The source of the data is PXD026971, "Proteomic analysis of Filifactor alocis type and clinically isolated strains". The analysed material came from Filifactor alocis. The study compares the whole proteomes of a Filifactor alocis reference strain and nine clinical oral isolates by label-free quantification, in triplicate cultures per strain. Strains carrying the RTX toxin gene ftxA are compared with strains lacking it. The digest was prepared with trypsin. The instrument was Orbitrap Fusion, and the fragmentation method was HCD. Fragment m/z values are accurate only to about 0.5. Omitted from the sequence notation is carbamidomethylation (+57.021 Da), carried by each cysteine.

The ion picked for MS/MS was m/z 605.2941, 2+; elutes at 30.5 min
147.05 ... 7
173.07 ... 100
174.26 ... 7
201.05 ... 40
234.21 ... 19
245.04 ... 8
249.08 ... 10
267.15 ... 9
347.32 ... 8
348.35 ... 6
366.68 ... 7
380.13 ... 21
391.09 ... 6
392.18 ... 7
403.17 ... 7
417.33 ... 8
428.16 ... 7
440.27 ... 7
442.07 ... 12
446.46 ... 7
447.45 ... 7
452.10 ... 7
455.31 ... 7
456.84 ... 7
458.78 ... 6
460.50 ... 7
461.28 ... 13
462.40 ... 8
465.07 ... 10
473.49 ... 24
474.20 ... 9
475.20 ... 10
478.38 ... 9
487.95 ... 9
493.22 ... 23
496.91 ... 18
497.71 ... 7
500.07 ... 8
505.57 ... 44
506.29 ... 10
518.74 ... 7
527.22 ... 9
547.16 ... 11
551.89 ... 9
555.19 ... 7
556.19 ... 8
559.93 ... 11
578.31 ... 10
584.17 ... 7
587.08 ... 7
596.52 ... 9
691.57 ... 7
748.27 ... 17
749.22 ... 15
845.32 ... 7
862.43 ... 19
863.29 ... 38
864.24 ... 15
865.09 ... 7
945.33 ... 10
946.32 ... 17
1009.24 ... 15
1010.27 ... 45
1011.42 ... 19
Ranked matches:
1) TVM[Oxidation]NGTENISK, 0.99
PTMs: oxidation on M3 | Monoisotopic mass: 1208.5707 Da | Error: +2.4 ppm | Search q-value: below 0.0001 | Protein match: Repeat protein (HMPREF0389_01703, E8RKA3) | Organism: Filifactor alocis | Measured neutral mass: 1208.574 Da | Order not shown by the fragments: T1-V2, G5-E7
Ions assigned: {"173.07": "a2", "505.57": "y9^2+", "201.05": "b2", "863.29": "b8", "862.43": "y8", "234.21": "y2", "748.27": "y7", "1009.24": "y9", "864.24": "b8 M+1", "461.28": "y4", "596.52": "precursor-H2O^2+", "347.32": "y3", "147.05": "y1"}